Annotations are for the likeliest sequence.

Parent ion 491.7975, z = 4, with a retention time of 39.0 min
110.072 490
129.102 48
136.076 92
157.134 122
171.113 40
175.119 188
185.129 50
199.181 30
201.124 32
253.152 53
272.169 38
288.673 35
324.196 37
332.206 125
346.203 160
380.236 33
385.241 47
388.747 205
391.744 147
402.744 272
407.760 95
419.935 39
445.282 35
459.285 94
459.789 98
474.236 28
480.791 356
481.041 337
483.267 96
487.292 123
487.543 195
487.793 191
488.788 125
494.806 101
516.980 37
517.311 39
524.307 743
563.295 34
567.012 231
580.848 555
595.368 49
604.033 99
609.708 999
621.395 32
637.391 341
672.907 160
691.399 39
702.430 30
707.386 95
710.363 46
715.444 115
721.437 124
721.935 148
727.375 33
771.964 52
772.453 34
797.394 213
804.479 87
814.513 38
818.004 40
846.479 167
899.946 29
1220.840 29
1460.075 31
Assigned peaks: 110.072 imm. H | 136.076 imm. Y | 157.134 int. AL-CO | 175.119 y1 | 185.129 int. AL | 253.152 b4-H2O++ | 346.203 b6++ | 402.744 b7++ | 419.935 b11+++ | 459.285 b8++ | 459.789 b8++ isotope | 487.292 precursor-H2O++++ | 487.543 precursor-NH3++++ | 487.793 precursor-NH3++++ isotope | 488.788 y7++ | 494.806 b9++ | 516.980 b13+++ | 517.311 b13+++ isotope | 524.307 y8++ | 567.012 y14+++ | 580.848 y9++ | 609.708 y15+++ | 637.391 y10++ | 672.907 y11++ | 691.399 b6 | 707.386 y5 | 721.437 y12++ | 721.935 y12++ isotope | 771.964 y13++ | 804.479 b7
Candidates:
- HKRTPALIALRYQLQR, probability 99%
Modifications: none | Intensity explained: 68% | Cleavages seen: 12 of 15 | Neutral mass: 1963.161 Da

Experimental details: Sampled organism(s): Homo sapiens. Protease: trypsin. Fragmentation: HCD.